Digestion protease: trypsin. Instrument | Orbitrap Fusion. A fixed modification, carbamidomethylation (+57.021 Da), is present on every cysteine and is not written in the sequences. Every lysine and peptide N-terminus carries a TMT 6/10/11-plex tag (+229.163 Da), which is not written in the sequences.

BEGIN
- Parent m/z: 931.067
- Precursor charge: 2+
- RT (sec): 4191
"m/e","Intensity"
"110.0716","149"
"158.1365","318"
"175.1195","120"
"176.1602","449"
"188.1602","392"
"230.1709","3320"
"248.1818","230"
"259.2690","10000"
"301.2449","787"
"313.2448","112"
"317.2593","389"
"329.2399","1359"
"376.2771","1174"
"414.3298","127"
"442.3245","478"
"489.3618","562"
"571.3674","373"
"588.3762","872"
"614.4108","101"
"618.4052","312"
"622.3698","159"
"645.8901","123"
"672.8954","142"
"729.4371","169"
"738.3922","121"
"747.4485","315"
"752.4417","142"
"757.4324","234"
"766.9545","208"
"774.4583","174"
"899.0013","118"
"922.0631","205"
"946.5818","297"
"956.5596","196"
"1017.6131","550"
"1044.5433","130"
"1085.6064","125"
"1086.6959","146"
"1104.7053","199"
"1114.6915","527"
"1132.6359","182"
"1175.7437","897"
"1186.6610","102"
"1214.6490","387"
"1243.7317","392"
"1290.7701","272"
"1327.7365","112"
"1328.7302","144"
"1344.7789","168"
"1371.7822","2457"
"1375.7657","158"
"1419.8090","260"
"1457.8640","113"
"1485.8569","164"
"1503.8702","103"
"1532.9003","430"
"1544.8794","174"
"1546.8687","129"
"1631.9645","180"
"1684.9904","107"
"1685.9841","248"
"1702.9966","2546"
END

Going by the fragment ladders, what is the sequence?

The neutral mass calculated from the precursor m/z 931.067 and charge 2+ is 1860.119 Da.

We read the y series from the C-terminus, starting from water plus a proton (19.018):
y1 376.2771: +357.2593 = K(+229.16)
y2 489.3618: +113.0847 = L/I
y3 618.4052: +129.0434 = E
y4 747.4485: +129.0433 = E
y5 1104.7053: +357.2568 = K(+229.16)
y6 1175.7437: +71.0384 = A
y7 1290.7701: +115.0264 = D
y8 1419.8090: +129.0389 = E
y9 1532.9003: +113.0913 = L/I
Delta mass, final y ion to intact peptide (MH+): 328.23 = V with the terminal +229.16

Series: b; read from: N-terminus; start: a proton (1.007):
b1 329.2399: +328.2326 = V with the terminal +229.16
b2 442.3245: +113.0846 = L/I
b3 571.3674: +129.0429 = E
b? 757.4324: +186.0650 = possibly W, or A + D, or E + G (order not shown)
b? 1114.6915: +357.2591 = K(+229.16)
b? 1243.7317: +129.0402 = E
b? 1485.8569: +242.1252 = possibly E + L/I (order not shown)
Between the last b ion and the whole peptide (MH+ - H2O): 357.26 = K(+229.16)

We match the spectrum to VIEDAKEEIK, calculated mass 1860.118 Da. The masses do not tell L from I, so that choice is not read from the ladders.

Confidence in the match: 99%
Marked peaks:
intact tag 230.1709
a1 301.2449
b1 329.2399
y1 376.2771
a2 414.3298
b2 442.3245
y2 489.3618
b3 571.3674
y6++ 588.3762
y3 618.4052
b7++ 622.3698
y7++ 645.8901
y4-H2O 729.4371
y4 747.4485
b5 757.4324
y9++ 766.9545
p-H2O++ 922.0631
y5-H2O 1086.6959
y5 1104.7053
b6 1114.6915
y6 1175.7437
b7 1243.7317
y7 1290.7701
y8 1419.8090
a9 1457.8640
b9 1485.8569
y9 1532.9003